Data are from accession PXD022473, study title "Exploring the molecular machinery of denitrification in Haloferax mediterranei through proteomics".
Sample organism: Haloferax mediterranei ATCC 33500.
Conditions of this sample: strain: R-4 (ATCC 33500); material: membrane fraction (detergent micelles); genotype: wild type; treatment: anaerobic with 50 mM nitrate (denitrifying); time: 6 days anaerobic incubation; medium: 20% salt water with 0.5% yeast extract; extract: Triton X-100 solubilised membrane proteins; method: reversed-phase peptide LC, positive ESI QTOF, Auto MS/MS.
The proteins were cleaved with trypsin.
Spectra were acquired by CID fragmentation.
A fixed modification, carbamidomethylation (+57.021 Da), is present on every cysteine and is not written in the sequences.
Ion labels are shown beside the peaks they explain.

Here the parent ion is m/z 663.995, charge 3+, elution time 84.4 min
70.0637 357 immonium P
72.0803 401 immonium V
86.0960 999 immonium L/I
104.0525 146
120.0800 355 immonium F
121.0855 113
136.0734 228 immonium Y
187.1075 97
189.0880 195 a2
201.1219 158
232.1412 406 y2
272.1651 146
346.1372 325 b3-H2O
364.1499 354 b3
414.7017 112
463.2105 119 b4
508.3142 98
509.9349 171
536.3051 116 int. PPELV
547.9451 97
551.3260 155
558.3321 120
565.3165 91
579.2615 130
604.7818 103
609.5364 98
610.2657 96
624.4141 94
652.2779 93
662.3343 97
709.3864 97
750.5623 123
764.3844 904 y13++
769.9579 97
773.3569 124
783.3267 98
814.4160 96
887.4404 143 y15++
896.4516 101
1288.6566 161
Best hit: DTFVPPELVHYPTFDGR
How sure: highly likely, 90%
Alternative assignments: none in contention
PTMs: none; Share of listed intensity explained: 61%; From protein: Dipeptidyl aminopeptidase/acylaminoacyl peptidase (dap2, I3R2R2); Location: 344-360; Protein's organism: Haloferax mediterranei; Neutral mass: 1988.963 Da